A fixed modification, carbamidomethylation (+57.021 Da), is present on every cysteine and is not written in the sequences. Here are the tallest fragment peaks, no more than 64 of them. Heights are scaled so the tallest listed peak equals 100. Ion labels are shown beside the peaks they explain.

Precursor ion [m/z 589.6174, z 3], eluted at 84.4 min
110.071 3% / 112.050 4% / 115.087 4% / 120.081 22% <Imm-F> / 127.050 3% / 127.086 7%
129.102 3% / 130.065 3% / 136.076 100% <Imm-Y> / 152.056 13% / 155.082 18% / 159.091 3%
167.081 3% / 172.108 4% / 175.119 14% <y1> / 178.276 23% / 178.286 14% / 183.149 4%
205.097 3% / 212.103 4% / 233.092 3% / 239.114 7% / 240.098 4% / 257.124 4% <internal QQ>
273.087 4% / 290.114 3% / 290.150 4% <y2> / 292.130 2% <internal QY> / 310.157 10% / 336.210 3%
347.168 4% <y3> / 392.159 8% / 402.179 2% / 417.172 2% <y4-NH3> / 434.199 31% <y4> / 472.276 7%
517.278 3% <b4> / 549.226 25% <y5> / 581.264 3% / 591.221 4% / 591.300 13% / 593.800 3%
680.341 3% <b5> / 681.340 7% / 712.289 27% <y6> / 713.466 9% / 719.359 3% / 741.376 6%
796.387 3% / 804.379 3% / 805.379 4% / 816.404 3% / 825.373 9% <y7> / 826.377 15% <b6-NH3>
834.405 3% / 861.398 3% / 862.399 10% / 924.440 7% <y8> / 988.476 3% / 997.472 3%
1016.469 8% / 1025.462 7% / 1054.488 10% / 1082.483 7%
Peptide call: FLQQYYVIYDSGDR
How sure: confident, 99%
Elemental formula: C82H115N19O25; Theoretical neutral mass: 1765.8312 Da; Precursor error: -0.4 ppm; Share of listed intensity explained: 49%; Backbone bonds with an ion: 10 of 13; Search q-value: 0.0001; Protein's organism: Mus musculus

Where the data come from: The sample material stems from Mus musculus. Digestion protease: trypsin. Instrument: LTQ Orbitrap, HCD.